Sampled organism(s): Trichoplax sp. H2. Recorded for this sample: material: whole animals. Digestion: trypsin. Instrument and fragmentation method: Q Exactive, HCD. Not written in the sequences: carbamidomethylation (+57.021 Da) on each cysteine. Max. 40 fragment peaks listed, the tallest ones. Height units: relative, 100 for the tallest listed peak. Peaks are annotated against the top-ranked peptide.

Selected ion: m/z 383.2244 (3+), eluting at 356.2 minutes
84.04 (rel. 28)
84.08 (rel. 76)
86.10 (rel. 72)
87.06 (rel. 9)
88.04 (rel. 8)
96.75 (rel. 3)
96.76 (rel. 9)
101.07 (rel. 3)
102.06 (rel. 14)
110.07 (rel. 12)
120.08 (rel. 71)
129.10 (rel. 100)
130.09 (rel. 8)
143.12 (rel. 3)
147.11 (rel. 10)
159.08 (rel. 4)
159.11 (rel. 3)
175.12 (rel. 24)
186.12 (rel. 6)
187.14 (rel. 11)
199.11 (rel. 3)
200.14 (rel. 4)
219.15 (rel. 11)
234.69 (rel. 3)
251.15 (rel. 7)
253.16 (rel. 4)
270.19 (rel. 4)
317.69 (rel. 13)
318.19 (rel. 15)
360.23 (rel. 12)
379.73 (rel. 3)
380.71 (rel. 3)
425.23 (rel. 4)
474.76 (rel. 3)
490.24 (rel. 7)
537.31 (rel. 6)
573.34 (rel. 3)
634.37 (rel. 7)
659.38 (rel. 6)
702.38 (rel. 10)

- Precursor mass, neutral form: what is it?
  Subtract 1.00728 from the m/z and multiply the result by 3: 1146.651 Da.

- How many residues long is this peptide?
  It has 10 residues.

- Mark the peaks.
  y1 +R (175.12); y3 +GK (360.23); y5 +NV (573.34); y6 +E (702.38); y7 2+ +F (425.23); y8 2+ +V (474.76); b2 +AK (200.14); immonium E-H2O (84.04); immonium K-NH3 (84.08); immonium N (87.06); immonium E (102.06); immonium F (120.08)

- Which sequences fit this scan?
  - AKVFENVGKR (very strong)

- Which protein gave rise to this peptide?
  Catalase (TRIADDRAFT_63434, B3SC13, Trichoplax adhaerens), residues 95 to 104.

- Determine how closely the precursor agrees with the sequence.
  Theory gives m/z 383.2243; the error is then +0.4 ppm.

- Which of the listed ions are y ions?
  y1, y3, y5, y6, y7 and y8.